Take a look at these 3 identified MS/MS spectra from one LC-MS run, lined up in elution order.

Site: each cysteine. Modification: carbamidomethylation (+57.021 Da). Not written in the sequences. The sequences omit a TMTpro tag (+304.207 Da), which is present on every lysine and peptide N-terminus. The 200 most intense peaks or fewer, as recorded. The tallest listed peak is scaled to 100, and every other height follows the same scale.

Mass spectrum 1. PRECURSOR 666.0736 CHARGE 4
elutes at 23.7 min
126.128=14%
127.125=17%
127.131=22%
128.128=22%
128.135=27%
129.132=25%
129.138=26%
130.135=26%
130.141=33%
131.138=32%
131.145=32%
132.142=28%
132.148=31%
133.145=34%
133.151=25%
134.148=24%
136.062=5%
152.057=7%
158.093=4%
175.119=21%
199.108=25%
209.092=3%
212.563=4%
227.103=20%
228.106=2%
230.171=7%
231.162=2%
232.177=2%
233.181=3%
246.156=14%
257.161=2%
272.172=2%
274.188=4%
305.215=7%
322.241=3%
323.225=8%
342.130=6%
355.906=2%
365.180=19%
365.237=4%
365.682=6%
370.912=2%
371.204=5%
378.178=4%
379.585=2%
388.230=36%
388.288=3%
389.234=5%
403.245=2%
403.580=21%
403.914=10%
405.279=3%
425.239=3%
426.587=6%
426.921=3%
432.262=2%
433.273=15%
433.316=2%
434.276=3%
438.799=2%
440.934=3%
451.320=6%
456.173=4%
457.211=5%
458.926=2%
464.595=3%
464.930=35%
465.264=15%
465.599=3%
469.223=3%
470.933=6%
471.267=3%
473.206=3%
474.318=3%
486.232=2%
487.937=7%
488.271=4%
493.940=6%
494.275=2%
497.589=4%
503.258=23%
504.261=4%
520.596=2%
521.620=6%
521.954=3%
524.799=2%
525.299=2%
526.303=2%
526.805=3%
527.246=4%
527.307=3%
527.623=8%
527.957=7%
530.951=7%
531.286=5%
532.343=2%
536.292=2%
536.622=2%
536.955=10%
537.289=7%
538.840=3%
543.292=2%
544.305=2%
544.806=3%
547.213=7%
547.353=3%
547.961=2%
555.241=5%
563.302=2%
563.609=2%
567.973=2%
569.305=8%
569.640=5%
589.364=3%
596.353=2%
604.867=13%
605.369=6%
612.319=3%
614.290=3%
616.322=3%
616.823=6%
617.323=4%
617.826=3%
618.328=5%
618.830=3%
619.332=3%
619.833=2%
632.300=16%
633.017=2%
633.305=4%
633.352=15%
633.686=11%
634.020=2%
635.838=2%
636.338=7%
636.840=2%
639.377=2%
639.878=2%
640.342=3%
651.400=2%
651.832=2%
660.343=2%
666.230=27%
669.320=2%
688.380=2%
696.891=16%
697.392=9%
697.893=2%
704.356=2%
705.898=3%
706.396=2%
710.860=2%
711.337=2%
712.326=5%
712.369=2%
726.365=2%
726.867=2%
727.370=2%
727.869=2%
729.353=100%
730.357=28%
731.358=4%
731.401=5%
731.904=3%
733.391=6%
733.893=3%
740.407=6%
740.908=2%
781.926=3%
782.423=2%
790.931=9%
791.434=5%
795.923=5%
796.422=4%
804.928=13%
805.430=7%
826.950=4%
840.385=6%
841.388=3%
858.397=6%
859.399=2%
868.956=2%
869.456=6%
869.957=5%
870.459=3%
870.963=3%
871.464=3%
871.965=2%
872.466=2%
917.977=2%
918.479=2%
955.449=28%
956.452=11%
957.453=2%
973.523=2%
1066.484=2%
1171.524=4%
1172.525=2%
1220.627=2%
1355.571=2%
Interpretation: RKAEDS[Phospho]DSEPEPEDNVR
Probability: 98%
Modified residues: phosphorylation on S6
Molecular formula: C94[13C]14H176N27[15N]4O44P
Mass error: +2.9 ppm
From protein: 5'-3' exoribonuclease 2 (Xrn2, Q9DBR1)
Residues: 494-510
Protein's organism: Mus musculus
Fragment annotation: 175.12 -> y1; 274.19 -> y2; 388.23 -> y3; 503.26 -> y4; 632.30 -> y5; 729.35 -> y6; 365.18 -> y6^2+; 858.40 -> y7; 955.45 -> y8; 1171.52 -> y10; 231.16 -> b1^2+; 547.35 -> b4^2+; 365.24 -> b4^3+; 604.87 -> b5^2+; 403.58 -> b5^3+; 497.59 -> b7^3+; 158.09 -> y1-NH3; 257.16 -> y2-NH3; 371.20 -> y3-NH3; 486.23 -> y4-NH3; 614.29 -> y5-H2O; 711.34 -> y6-H2O; 712.33 -> y6-NH3; 840.39 -> y7-H2O; 469.22 -> y8-H2O^2+; 1066.48 -> y9-H2O; 1355.57 -> y12-H3PO4; 438.80 -> b2-NH3^2+; 474.32 -> b3-NH3^2+; 538.84 -> b4-NH3^2+; 596.35 -> b5-NH3^2+; 639.38 -> b6-H3PO4^2+; 696.89 -> b7-H3PO4^2+; 740.41 -> b8-H3PO4^2+; 804.93 -> b9-H3PO4^2+; 917.98 -> b11-H3PO4^2+; 199.11 -> int(EP-CO); 209.09 -> int(EP-H2O); 227.10 -> int(EP); 342.13 -> int(PED); 456.17 -> int(PEDN); 555.24 -> int(PEDNV); 305.22 -> tag ion; 126.13 -> tag reporter; 127.13 -> tag reporter; 127.13 -> tag reporter; 128.13 -> tag reporter; 128.14 -> tag reporter; 129.13 -> tag reporter; 129.14 -> tag reporter; 130.14 -> tag reporter; 130.14 -> tag reporter; 131.14 -> tag reporter; 131.15 -> tag reporter; 132.14 -> tag reporter; 132.15 -> tag reporter; 133.15 -> tag reporter; 133.15 -> tag reporter; 134.15 -> tag reporter; 228.11 -> int(EP) 13C; 365.68 -> y6^2+ 13C; 389.23 -> y3 13C; 403.91 -> b5^3+ 13C; 504.26 -> y4 13C; 605.37 -> b5^2+ 13C; 633.31 -> y5 13C; 639.88 -> b6-H3PO4^2+ 13C; 697.39 -> b7-H3PO4^2+ 13C; 697.89 -> b7-H3PO4^2+ 13C2; 730.36 -> y6 13C; 731.36 -> y6 13C2; 740.91 -> b8-H3PO4^2+ 13C; 805.43 -> b9-H3PO4^2+ 13C; 841.39 -> y7-H2O 13C; 859.40 -> y7 13C; 918.48 -> b11-H3PO4^2+ 13C; 956.45 -> y8 13C; 957.45 -> y8 13C2; 1172.53 -> y10 13C

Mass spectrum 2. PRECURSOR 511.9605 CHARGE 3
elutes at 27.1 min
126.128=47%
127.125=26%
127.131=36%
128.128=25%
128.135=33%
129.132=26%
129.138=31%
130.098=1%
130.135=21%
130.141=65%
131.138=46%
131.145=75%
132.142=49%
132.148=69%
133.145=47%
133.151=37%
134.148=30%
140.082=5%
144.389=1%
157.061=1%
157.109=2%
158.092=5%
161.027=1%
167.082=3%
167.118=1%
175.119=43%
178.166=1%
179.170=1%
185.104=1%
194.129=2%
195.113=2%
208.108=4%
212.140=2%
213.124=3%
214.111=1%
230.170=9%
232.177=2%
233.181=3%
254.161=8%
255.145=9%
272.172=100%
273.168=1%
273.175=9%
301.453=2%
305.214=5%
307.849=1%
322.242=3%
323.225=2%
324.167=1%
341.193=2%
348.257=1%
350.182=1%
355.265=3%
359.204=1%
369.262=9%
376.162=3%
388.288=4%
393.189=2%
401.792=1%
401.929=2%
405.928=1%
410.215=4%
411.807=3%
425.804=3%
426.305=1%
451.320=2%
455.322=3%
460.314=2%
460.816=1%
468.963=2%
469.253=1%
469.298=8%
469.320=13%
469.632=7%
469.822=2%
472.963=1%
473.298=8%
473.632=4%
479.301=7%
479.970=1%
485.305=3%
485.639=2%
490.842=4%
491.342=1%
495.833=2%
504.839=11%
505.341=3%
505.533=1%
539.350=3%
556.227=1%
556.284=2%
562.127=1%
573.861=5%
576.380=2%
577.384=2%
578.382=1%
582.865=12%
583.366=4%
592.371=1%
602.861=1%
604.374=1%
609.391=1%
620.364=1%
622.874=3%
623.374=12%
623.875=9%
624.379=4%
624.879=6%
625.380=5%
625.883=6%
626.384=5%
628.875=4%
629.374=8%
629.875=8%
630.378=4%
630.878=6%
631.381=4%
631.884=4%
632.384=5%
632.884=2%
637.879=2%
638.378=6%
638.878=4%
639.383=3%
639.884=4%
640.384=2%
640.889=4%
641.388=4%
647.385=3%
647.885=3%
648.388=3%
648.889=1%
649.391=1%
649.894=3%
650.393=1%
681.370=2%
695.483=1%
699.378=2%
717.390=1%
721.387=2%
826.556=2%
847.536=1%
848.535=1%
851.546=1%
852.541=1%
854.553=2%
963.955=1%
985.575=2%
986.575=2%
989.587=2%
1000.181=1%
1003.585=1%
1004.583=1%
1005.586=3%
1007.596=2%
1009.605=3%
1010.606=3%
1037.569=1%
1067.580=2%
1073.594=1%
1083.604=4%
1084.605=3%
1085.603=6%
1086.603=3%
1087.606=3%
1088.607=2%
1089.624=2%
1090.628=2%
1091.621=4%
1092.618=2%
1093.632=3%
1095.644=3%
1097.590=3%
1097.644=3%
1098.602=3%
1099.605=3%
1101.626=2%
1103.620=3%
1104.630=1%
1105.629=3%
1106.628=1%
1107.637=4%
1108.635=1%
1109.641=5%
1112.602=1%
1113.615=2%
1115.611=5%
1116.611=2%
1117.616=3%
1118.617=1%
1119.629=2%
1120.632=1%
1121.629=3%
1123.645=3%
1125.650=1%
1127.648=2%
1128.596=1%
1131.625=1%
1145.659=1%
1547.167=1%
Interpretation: KLSASS[Phospho]PR
Probability: 90%
Close rivals: KLSAS[Phospho]SPR, 5%
The doubt is over which residue is modified.
Modified residues: phosphorylation on S6
Molecular formula: C51[13C]14H115N14[15N]4O21P
Mass error: +1.6 ppm
From protein: Zinc finger MYND domain-containing protein 11 (Zmynd11, Q8R5C8)
Residues: 442-449
Protein's organism: Mus musculus
Fragment annotation under the best match: 175.12 -> y1; 272.17 -> y2; 369.26 -> b1^2+; 425.80 -> b2^2+; 469.32 -> b3^2+; 504.84 -> b4^2+; 157.11 -> y1-H2O; 158.09 -> y1-NH3; 254.16 -> y2-H2O; 255.15 -> y2-NH3; 341.19 -> y3-H3PO4; 699.38 -> y7-H3PO4; 460.31 -> b3-H2O^2+; 495.83 -> b4-H2O^2+; 539.35 -> b5-H2O^2+; 582.87 -> b6-H3PO4^2+; 479.30 -> parent-H3PO4^3+; 305.21 -> tag ion; 126.13 -> tag reporter; 127.13 -> tag reporter; 127.13 -> tag reporter; 128.13 -> tag reporter; 128.14 -> tag reporter; 129.13 -> tag reporter; 129.14 -> tag reporter; 130.14 -> tag reporter; 130.14 -> tag reporter; 131.14 -> tag reporter; 131.15 -> tag reporter; 132.14 -> tag reporter; 132.15 -> tag reporter; 133.15 -> tag reporter; 133.15 -> tag reporter; 134.15 -> tag reporter; 273.18 -> y2 13C; 426.31 -> b2^2+ 13C; 460.82 -> b3-H2O^2+ 13C; 469.82 -> b3^2+ 13C; 505.34 -> b4^2+ 13C; 583.37 -> b6-H3PO4^2+ 13C

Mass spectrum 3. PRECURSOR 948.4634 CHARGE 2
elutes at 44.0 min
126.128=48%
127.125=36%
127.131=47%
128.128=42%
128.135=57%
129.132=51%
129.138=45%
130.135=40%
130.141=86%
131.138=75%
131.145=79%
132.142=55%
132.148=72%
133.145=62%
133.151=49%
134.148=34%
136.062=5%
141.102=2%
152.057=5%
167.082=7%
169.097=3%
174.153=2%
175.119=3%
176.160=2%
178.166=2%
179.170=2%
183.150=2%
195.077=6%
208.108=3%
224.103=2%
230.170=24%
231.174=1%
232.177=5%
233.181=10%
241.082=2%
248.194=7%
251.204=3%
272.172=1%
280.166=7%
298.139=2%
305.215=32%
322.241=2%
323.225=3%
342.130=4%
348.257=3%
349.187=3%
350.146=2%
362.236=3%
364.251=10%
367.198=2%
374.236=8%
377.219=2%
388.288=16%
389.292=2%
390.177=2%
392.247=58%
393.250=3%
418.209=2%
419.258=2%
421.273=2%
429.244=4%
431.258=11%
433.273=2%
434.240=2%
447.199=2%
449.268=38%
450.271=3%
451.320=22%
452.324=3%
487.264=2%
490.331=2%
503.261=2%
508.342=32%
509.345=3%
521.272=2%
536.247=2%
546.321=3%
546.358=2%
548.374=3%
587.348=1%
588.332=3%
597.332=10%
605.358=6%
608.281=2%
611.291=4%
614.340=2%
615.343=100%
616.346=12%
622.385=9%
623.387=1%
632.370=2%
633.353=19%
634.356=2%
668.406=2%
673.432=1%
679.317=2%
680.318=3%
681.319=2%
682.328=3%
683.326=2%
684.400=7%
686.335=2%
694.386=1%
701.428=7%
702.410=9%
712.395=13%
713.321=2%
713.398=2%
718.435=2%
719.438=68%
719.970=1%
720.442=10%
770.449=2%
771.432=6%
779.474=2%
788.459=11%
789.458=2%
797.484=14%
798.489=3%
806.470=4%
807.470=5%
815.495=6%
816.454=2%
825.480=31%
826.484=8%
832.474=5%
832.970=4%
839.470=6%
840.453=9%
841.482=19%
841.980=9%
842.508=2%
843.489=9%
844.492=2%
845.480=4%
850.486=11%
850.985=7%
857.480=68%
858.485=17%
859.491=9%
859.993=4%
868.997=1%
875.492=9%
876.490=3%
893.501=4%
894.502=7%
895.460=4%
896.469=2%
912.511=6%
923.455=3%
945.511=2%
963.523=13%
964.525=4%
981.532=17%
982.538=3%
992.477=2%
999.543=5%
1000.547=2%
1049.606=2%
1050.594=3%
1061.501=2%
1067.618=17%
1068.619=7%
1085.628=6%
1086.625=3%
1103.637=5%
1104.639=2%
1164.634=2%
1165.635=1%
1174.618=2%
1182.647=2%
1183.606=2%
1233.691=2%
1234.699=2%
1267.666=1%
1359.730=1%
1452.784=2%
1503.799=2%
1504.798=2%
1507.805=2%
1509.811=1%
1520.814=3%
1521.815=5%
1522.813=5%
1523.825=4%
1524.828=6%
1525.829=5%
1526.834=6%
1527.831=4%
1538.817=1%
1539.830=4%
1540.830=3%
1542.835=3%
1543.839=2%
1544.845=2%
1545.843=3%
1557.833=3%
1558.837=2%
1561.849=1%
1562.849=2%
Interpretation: SGPS[Phospho]PLSS[Phospho]PNGK
Probability: 90%
Close rivals: SGPS[Phospho]PLS[Phospho]SPNGK, 5%
The doubt is over which residue is modified.
Modified residues: phosphorylation on S4 and phosphorylation on S8
Molecular formula: C63[13C]14H130N16[15N]4O30P2
Mass error: +1.8 ppm
From protein: Ankyrin repeat domain-containing protein 17 (Ankrd17, Q99NH0)
Residues: 1689-1700
Protein's organism: Mus musculus
Fragment annotation under the best match: 451.32 -> y1; 508.34 -> y2; 622.39 -> y3; 719.44 -> y4; 1183.61 -> y8; 392.25 -> b1; 449.27 -> b2; 546.32 -> b3; 713.32 -> b4; 923.46 -> b6; 490.33 -> y2-H2O; 605.36 -> y3-NH3; 701.43 -> y4-H2O; 702.41 -> y4-NH3; 788.46 -> y5-H3PO4; 875.49 -> y6-H3PO4; 1085.63 -> y8-H3PO4; 431.26 -> b2-H2O; 615.34 -> b4-H3PO4; 712.40 -> b5-H3PO4; 825.48 -> b6-H3PO4; 912.51 -> b7-H3PO4; 992.48 -> b7-H2O; 364.25 -> a1; 421.27 -> a2; 895.46 -> a6; 305.22 -> tag ion; 126.13 -> tag reporter; 127.13 -> tag reporter; 127.13 -> tag reporter; 128.13 -> tag reporter; 128.14 -> tag reporter; 129.13 -> tag reporter; 129.14 -> tag reporter; 130.14 -> tag reporter; 130.14 -> tag reporter; 131.14 -> tag reporter; 131.15 -> tag reporter; 132.14 -> tag reporter; 132.15 -> tag reporter; 133.15 -> tag reporter; 133.15 -> tag reporter; 134.15 -> tag reporter; 393.25 -> b1 13C; 450.27 -> b2 13C; 452.32 -> y1 13C; 509.35 -> y2 13C; 616.35 -> b4-H3PO4 13C; 623.39 -> y3 13C; 713.40 -> b5-H3PO4 13C; 720.44 -> y4 13C; 789.46 -> y5-H3PO4 13C; 826.48 -> b6-H3PO4 13C; 876.49 -> y6-H3PO4 13C; 896.47 -> a6 13C; 1086.63 -> y8-H3PO4 13C

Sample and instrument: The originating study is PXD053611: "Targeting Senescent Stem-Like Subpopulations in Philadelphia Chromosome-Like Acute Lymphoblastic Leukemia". Species sampled: Mus musculus. Cells were lysed, digested, desalted and labelled with TMT16, then pooled. The pool was separated by high-pH HPLC into 40 fractions concatenated to 20. Phosphopeptides were enriched with TiO2 and analysed on a Q Exactive HF. Recorded for this sample: run type: fraction series; material: leukemia cells from xenograft; health: CRLF2-rearranged Ph-like B-cell acute lymphoblastic leukemia; treatment: ruxolitinib in vivo; extract: TiO2 phosphopeptide enrichment; mixed channels: ruxolitinib 0, 3, 7, 28, 56 days in two xenograft models; fraction: 12. Cleavage enzyme: trypsin. Data were collected with HCD fragmentation on Q Exactive HF.